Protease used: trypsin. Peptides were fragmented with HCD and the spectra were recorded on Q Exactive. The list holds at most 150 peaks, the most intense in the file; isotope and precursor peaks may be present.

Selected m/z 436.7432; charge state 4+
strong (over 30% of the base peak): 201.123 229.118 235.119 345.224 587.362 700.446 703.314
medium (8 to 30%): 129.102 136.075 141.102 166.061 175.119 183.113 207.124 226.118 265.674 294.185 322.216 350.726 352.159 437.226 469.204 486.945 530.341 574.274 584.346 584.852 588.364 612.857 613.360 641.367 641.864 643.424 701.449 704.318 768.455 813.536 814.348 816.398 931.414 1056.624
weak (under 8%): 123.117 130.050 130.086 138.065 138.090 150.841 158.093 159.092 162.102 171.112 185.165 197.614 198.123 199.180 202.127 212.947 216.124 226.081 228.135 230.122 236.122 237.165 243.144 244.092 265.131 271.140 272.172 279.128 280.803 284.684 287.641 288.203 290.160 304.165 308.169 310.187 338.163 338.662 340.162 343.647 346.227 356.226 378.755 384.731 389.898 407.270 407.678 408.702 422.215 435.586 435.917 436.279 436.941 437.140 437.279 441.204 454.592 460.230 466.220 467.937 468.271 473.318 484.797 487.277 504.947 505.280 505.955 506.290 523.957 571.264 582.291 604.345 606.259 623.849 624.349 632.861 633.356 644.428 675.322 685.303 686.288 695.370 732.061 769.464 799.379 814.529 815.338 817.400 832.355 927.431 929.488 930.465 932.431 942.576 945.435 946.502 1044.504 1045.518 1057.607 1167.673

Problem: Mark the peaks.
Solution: y1 175.119 | y2 288.203 | y3 345.224 | y4 587.362 | y4++ 294.185 | y5 700.446 | y5++ 350.726 | y6 813.536 | y6++ 407.270 | y7 942.576 | y8 1056.624 | y10++ 641.367 | b2 229.118 | b8++ 466.220 | b9 1044.504 | b13+++ 523.957 | y1-NH3 158.093 | y10-NH3++ 632.861 | a2 201.123 | int GL 171.112 | int PQ-CO 198.123 | int PH-CO 207.124 | int NE-H2O 226.081 | int PQ 226.118 | int PH 235.119 | int NE 244.092 | int PQN 340.162 | int PHPQ 460.230 | int PQNE 469.204 | int PHPQN 574.274 | int PQNEL 582.291 | int PQNELL 695.370 | int PHPQNE 703.314 | a2 13C 202.127 | b2 13C 230.122 | int PH 13C 236.122 | y3 13C 346.227 | y4 13C 588.364 | y10++ 13C 641.864 | y5 13C 701.449 | int PHPQNE 13C 704.318

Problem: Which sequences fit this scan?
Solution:
1) VEPHPQNELLK[GG]GLR [0.99]

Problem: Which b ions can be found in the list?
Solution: b2, b8, b9 and b13.

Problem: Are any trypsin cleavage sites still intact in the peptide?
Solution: No missed sites.

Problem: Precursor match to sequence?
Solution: Calc. m/z 436.7430, error +0.5 ppm.